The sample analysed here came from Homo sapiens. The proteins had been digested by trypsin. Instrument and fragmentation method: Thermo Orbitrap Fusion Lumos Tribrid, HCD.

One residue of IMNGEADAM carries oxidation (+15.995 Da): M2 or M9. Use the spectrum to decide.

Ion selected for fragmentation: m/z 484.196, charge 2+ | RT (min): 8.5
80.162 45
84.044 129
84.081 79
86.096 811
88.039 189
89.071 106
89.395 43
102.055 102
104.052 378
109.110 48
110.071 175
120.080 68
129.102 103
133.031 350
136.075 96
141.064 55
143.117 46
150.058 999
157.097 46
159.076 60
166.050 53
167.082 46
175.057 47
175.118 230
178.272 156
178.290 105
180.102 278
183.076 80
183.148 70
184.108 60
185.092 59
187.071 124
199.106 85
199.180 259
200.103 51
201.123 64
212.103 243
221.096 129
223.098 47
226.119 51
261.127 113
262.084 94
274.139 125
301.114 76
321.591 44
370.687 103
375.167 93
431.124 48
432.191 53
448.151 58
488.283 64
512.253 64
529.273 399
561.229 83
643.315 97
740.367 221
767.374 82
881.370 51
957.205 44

Looking at y1+ at 150.058, y2+ at 221.096 and b2+ at 261.127, the match is with M2, not with M9. The peptide is IM(ox)NGEADAM; the site is M2.

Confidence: confident, 99%
Peak labels:
- E-H2O immonium, 84.044
- L/I immonium, 86.096
- D immonium, 88.039
- E immonium, 102.055
- M immonium, 104.052
- y1+, 150.058
- y2+, 221.096
- b2+, 261.127
- int(NGE), 301.114
- b3+, 375.167
- b4+, 432.191
- int(M(ox)NGE), 448.151
- b5+, 561.229